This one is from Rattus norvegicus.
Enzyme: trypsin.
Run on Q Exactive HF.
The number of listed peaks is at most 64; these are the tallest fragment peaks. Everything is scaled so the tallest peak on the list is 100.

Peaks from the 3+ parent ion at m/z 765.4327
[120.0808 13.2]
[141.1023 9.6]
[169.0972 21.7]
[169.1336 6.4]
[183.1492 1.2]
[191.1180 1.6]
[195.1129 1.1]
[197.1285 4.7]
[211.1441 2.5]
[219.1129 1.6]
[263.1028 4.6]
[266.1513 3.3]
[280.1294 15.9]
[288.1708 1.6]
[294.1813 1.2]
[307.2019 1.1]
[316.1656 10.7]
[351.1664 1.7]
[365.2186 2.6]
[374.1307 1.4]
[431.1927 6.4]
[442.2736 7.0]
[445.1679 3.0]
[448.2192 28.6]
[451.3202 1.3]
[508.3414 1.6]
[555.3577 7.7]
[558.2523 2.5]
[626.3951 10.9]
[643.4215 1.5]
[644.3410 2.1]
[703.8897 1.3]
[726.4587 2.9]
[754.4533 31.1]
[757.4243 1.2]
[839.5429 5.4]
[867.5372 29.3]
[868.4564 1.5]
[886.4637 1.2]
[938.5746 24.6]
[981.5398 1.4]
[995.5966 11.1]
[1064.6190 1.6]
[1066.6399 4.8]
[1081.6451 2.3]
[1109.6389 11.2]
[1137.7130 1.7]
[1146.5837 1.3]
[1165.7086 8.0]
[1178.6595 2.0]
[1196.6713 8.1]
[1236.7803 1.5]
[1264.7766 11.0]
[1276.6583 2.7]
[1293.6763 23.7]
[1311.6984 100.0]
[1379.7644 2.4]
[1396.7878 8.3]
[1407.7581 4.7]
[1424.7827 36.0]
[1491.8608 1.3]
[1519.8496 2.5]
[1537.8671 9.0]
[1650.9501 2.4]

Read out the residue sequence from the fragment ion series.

Neutral mass 2293.276 Da (precursor m/z 765.4327, 3+).

y-ion series, C-terminus onward, starting at 19.018 (water plus a proton):
y2 280.1294: +261.1116 = a gap, perhaps F + N
y3 351.1664: +71.0370 = A
y4 448.2192: +97.0528 = P
y6 644.3410: +196.1218 = a gap, perhaps P + V
y7 757.4243: +113.0833 = L/I
Taking the last y ion from MH+ leaves 1536.86 = residues left unassigned

b ions read from the N-terminal end; the starting point is a proton (1.007):
b1 442.2736: +441.2663 = H with the terminal +304.21
b2 555.3577: +113.0841 = L/I
b3 626.3951: +71.0374 = A
b4 754.4533: +128.0582 = Q
b5 867.5372: +113.0839 = L/I
b6 938.5746: +71.0374 = A
b7 995.5966: +57.0220 = G
b8 1109.6389: +114.0423 = N
b9 1196.6713: +87.0324 = S
b10 1311.6984: +115.0271 = D
b11 1424.7827: +113.0843 = L/I
b12 1537.8671: +113.0844 = L/I
b13 1650.9501: +113.0830 = L/I

Partial sequence: [+304.2071]-HLAQLAGNSDLLL[196.1218 Da]PA[261.1116 Da]. I and L are not distinguished.

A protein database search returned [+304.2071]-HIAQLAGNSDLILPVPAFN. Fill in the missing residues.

196.1218 = PV (calculated 196.121)
261.1116 = FN (calculated 261.111)
The peptide's calculated mass is 2293.276 Da.

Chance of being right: 99%
Matched peaks:
280.1294: y2
351.1664: y3
448.2192: y4
644.3410: y6
757.4243: y7
442.2736: b1
555.3577: b2
626.3951: b3
754.4533: b4
867.5372: b5
938.5746: b6
995.5966: b7
1109.6389: b8
1196.6713: b9
1311.6984: b10
1424.7827: b11
1537.8671: b12
1650.9501: b13
263.1028: y2-NH3
431.1927: y4-NH3
1178.6595: b9-H2O
1293.6763: b10-H2O
1407.7581: b11-NH3
703.8897: b11-H2O^2
1519.8496: b12-H2O
726.4587: a4
839.5429: a5
1081.6451: a8
1396.7878: a11
141.1023: PA-CO internal
169.0972: PA internal
169.1336: PV-CO internal
183.1492: LP-CO internal
191.1180: AF-CO internal
197.1285: PV internal
211.1441: LP internal
219.1129: AF internal
294.1813: PVP internal
316.1656: PAF internal
365.2186: PVPA internal
374.1307: GNSD internal
120.0808: immonium F